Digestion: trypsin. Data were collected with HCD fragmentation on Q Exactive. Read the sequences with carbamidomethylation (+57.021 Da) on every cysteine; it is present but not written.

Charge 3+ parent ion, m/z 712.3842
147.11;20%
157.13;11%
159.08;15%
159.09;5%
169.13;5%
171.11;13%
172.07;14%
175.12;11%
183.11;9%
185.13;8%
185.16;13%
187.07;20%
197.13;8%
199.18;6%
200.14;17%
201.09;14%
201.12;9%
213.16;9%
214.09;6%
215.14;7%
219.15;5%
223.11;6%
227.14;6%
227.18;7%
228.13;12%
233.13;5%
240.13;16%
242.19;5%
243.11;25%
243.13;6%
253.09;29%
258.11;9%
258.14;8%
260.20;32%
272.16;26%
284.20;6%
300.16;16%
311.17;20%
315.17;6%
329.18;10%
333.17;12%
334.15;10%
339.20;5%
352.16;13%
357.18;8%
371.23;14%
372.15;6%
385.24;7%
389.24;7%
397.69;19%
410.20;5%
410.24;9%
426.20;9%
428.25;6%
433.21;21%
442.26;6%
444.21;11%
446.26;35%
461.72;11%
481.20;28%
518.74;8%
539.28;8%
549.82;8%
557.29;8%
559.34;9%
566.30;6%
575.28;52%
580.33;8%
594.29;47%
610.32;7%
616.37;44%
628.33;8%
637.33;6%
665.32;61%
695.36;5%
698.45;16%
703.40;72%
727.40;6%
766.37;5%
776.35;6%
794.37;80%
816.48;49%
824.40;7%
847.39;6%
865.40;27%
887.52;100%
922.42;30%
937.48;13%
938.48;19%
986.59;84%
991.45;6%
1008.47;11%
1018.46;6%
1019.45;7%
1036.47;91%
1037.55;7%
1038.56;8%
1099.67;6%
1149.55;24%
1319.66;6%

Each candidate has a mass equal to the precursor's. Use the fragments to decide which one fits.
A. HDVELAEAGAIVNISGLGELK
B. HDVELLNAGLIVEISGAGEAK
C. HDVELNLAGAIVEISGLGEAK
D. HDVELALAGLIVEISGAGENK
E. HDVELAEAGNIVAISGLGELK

HDVELAEAGNIVAISGLGELK, candidate E. Looking at matched b and y ions, we get 22 for A, 5 for B, 5 for C, 9 for D and 29 for E.

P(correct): 0.99
Matched peaks: 147.11 -> y1, 157.13 -> internal LA-CO, 159.08 -> internal GE-CO, 171.11 -> internal VA, 172.07 -> internal GN, 183.11 -> internal IS-H2O, 185.13 -> internal LA, 185.16 -> internal IV-CO, 187.07 -> internal GE, 200.14 -> internal NI-CO, 201.09 -> internal AE, 201.12 -> internal IS, 213.16 -> internal IV, 215.14 -> internal EL-CO, 228.13 -> internal NI, 240.13 -> internal ISG-H2O, 242.19 -> y2-H2O, 243.11 -> internal AGN, 243.13 -> internal EL, 253.09 -> b2, 258.11 -> internal EAG, 258.14 -> internal ISG, 260.20 -> y2, 272.16 -> internal AIS, 284.20 -> internal IVA, 300.16 -> internal LGE, 315.17 -> internal SGLG, 329.18 -> internal AISG, 333.17 -> b6++, 334.15 -> b3-H2O, 352.16 -> b3, 357.18 -> internal GLGE, 371.23 -> y3-H2O, 372.15 -> internal EAGN, 389.24 -> y3, 397.69 -> b7++, 428.25 -> y4-H2O, 433.21 -> b8++, 446.26 -> y4, 461.72 -> b9++, 481.20 -> b4, 518.74 -> b10++, 559.34 -> y5, 575.28 -> b11++, 594.29 -> b5, 616.37 -> y6, 637.33 -> a6, 665.32 -> b6, 703.40 -> y7, 727.40 -> y15-NH3++, 766.37 -> a7, 776.35 -> b7-H2O, 794.37 -> b7, 816.48 -> y8, 847.39 -> b8-H2O, 865.40 -> b8, 887.52 -> y9, 922.42 -> b9, 938.48 -> b19++, 986.59 -> y10, 1008.47 -> a10, 1018.46 -> b10-H2O, 1019.45 -> b10-NH3, 1036.47 -> b10, 1099.67 -> y11, 1149.55 -> b11, 1319.66 -> b13